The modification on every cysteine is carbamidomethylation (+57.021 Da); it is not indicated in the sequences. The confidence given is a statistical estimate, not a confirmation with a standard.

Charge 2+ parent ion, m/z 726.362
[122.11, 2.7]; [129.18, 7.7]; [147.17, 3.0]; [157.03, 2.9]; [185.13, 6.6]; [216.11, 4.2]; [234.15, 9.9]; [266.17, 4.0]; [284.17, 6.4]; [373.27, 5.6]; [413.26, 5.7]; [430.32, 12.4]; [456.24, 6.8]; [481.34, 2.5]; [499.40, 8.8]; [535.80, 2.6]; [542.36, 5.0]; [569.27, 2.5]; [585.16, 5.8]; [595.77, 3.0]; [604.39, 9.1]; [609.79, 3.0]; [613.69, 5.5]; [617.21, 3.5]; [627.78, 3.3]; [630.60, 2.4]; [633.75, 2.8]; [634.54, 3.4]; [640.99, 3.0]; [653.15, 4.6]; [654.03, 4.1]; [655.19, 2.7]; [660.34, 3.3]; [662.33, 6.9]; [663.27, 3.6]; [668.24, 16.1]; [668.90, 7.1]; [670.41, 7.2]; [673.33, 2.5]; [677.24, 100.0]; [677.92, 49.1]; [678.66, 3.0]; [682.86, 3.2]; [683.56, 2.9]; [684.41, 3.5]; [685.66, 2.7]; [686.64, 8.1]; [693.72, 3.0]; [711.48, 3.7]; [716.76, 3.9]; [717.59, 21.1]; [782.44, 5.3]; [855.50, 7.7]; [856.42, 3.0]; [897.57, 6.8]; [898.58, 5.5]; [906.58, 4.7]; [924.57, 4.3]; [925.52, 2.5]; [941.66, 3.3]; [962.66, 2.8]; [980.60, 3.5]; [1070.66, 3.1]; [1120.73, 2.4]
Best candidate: SPVEEKGKS(ph)PVSK (high, 99%)
Calculated monoisotopic mass: 1450.7069 Da; Bond coverage: 9 of 12; Source protein: Neurofilament medium polypeptide (NEFM, P07197); Protein positions: 659-671; Organism: Homo sapiens; Observed mass: 1450.709 Da; Stretches of unproven order: G7-K8, P10-V11
Explained peaks: 147.17: y(1), 234.15: y(2), 430.32: y(4), 782.44: y(7), 682.86: y(12) 2+, 185.13: b(2), 284.17: b(3), 542.36: b(5), 670.41: b(6), 855.50: b(8), 129.18: y(1)-H2O, 216.11: y(2)-H2O, 499.40: y(5)-H3PO4, 684.41: y(7)-H3PO4, 941.66: y(9)-H3PO4, 1070.66: y(10)-H3PO4, 535.80: y(10)-H3PO4 2+, 266.17: b(3)-H2O, 924.57: b(9)-H3PO4, 1120.73: b(11)-H3PO4, 604.39: b(12)-H3PO4 2+, 677.24: p-H3PO4 2+, 717.59: p-H2O 2+, 856.42: b(8) isotope, 925.52: b(9)-H3PO4 isotope

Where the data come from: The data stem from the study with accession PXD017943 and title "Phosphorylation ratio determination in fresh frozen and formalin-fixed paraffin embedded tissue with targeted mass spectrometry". Source species: Homo sapiens. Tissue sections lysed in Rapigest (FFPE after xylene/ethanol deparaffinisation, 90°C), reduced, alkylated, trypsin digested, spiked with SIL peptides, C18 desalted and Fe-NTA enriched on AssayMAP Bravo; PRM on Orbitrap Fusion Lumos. Analysis was carried out on Orbitrap Fusion Lumos. Expect fragment mass errors of up to 0.5 m/z.